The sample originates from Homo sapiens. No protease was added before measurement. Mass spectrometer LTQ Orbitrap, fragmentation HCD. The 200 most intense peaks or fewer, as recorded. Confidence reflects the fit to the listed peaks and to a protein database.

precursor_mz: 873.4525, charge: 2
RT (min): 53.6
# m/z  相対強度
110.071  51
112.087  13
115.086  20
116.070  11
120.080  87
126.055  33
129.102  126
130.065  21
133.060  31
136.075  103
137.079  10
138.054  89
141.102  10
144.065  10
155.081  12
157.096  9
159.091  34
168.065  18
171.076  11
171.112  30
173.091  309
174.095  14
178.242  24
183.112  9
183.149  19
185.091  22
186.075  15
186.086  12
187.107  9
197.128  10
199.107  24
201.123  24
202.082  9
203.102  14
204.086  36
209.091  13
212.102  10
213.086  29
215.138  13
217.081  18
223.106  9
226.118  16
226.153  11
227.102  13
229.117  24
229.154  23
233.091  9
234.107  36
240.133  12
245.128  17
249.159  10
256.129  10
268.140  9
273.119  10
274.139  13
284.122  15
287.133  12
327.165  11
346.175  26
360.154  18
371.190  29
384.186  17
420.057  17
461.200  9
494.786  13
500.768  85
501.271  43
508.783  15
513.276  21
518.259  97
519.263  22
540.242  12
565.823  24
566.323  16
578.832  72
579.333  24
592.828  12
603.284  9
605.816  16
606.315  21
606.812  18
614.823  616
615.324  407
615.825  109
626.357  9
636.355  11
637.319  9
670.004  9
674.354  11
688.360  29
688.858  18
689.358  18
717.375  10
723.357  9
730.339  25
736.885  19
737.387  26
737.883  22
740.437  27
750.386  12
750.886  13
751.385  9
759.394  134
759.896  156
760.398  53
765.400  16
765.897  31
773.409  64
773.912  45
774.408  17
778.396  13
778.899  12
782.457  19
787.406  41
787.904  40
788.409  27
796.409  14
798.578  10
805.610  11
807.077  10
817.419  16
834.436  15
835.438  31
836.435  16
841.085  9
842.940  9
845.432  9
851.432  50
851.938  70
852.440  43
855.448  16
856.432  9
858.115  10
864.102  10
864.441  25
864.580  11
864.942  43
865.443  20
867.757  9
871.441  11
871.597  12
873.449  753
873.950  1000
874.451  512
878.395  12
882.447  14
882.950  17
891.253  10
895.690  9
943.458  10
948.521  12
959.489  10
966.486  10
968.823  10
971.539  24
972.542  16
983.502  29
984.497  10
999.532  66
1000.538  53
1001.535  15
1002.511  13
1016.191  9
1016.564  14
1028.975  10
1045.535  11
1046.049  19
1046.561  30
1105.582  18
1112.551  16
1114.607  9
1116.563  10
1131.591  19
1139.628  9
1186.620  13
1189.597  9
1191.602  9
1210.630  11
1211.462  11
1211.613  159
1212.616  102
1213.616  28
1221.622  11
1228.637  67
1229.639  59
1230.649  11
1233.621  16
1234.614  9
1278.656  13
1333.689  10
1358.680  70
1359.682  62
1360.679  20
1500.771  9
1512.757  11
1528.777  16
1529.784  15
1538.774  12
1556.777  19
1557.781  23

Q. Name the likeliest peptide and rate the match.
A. VEQRIRSFPDFPTPG - high, 99%

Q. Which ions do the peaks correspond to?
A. y2 (173.091) | y3 (274.139) | y4 (371.190) | y5 (518.259) | y7 (730.339) | y11 (1233.621) | y13^2 (759.394) | b2 (229.117) | b4 (513.276) | b5 (626.357) | b6 (782.457) | b8 (1016.564) | b8^2 (508.783) | b10 (1228.637) | b10^2 (614.823) | b11^2 (688.360) | b12^2 (736.885) | b13^2 (787.406) | y2-18 (155.081) | y3-18 (256.129) | y13-18^2 (750.386) | y13-17^2 (750.886) | b8-17 (999.532) | b10-18 (1210.630) | b10-17 (1211.613) | b10-18^2 (605.816) | b10-17^2 (606.315) | b11-17 (1358.680) | b13-17 (1556.777) | b13-18^2 (778.396) | a2 (201.123) | prec-18^2 (864.441) | prec-17^2 (864.942) | prec^2 (873.449) | internal PT-28 (171.112) | internal PD-28 (185.091) | internal PT (199.107) | internal PD (213.086) | internal FP (245.128) | internal FPT (346.175) | internal FPD (360.154) | internal DFPT (461.200) | immonium R-17 (112.087) | immonium F (120.080) | y2 iso1 (174.095) | y5 iso1 (519.263) | b10-17^2 iso1 (606.812) | b10^2 iso1 (615.324) | b10^2 iso2 (615.825) | b11^2 iso1 (688.858) | b11^2 iso2 (689.358) | b12^2 iso1 (737.387) | b12^2 iso2 (737.883) | y13-17^2 iso1 (751.385) | y13^2 iso1 (759.896) | y13^2 iso2 (760.398) | b13-18^2 iso1 (778.899) | b13^2 iso1 (787.904) | b13^2 iso2 (788.409) | prec-17^2 iso1 (865.443) | prec^2 iso1 (873.950) | prec^2 iso2 (874.451) | b8-17 iso1 (1000.538) | b8-17 iso2 (1001.535) | b10-17 iso1 (1212.616) | b10-17 iso2 (1213.616) | b10 iso1 (1229.639) | b10 iso2 (1230.649) | b11-17 iso1 (1359.682) | b11-17 iso2 (1360.679) | b13-17 iso1 (1557.781)

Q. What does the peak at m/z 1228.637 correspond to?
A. Peak m/z 1228.637 -> b10: the first 10 residues (VEQRIRSFPD), charge 1+.

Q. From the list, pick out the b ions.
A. b2, b4, b5, b6, b8, b10, b11, b12 and b13.

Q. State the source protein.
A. Adenine phosphoribosyltransferase (APRT, P07741), residues 9 to 23.

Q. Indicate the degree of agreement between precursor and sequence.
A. The expected m/z is 873.4521, making the error +0.4 ppm.